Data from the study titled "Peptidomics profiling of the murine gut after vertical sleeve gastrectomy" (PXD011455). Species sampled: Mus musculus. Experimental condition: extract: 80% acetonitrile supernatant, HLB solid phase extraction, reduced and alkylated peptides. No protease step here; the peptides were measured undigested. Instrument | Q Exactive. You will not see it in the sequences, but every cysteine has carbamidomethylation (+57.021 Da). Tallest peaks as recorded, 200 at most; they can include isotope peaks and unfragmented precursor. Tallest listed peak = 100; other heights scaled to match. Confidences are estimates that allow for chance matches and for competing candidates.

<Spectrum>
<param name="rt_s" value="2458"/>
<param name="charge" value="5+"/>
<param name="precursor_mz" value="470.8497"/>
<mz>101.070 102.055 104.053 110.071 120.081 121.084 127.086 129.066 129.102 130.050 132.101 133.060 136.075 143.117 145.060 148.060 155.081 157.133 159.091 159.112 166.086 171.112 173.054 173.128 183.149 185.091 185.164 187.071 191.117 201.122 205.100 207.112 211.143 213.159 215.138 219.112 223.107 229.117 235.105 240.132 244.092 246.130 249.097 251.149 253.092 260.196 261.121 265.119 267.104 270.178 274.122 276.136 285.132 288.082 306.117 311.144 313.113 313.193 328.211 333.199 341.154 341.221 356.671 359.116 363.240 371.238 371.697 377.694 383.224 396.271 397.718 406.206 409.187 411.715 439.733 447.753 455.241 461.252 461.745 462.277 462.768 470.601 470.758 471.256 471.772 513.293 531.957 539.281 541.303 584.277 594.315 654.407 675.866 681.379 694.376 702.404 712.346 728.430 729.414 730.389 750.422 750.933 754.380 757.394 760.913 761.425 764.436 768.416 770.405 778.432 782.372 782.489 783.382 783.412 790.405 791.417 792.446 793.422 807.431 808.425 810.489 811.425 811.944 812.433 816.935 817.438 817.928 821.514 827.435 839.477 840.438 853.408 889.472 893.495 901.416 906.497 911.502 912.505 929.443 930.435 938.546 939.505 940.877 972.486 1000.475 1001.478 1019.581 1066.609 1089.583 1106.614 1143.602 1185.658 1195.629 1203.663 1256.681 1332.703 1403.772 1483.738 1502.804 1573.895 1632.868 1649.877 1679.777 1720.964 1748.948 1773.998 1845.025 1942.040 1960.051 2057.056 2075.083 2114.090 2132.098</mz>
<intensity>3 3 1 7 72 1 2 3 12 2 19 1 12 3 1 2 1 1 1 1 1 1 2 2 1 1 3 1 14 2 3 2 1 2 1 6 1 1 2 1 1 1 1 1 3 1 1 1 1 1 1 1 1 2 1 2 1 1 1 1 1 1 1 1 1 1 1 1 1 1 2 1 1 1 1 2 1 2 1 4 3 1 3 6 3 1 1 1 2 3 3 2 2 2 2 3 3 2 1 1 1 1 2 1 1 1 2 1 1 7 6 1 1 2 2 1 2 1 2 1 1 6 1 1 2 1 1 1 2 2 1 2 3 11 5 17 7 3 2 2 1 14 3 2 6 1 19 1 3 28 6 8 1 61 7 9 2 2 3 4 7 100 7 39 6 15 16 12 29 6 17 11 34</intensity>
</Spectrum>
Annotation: 341.154: y3 | 594.315: y5 | 807.431: y7 | 906.497: y8 | 1019.581: y9 | 1106.614: y10 | 1203.663: y11 | 675.866: y12++ | 1773.998: y16 | 1845.025: y17 | 1960.051: y18 | 2075.083: y19 | 2132.098: y20 | 219.112: b2 | 276.136: b3 | 901.416: b9 | 1000.475: b10 | 187.071: y2-NH3 | 790.405: y7-NH3 | 889.472: y8-NH3 | 1089.583: y10-NH3 | 1185.658: y11-H2O | 1942.040: y18-H2O | 2057.056: y19-H2O | 2114.090: y20-H2O | 191.117: a2 | 972.486: a10 | 129.066: int(AG) | 143.117: int(AV-CO) | 145.060: int(GD-CO) | 171.112: int(AV) | 173.054: int(GD) | 173.128: int(SI-CO) | 185.091: int(PS) | 185.164: int(IV-CO) | 201.122: int(SI) | 213.159: int(IV) | 244.092: int(AGD) | 270.178: int(IVG) | 288.082: int(GDD) | 359.116: int(AGDD) | 101.070: imm Q | 110.071: imm H | 120.081: imm F | 121.084: imm F 13C | 1001.478: b10 13C
Candidate sequences:
1. FAGDDAPRAVFPSIVGRPRHQG	confident, 99%
Mods: none
Precursor error: +1.3 ppm
Share of listed intensity explained: 50%
Bond coverage: 14 of 21
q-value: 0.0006
Neutral mass: 2349.212 Da
Stretches of unproven order: F1-A2, P7-A9, G16-R17, P18-R19, H20-G22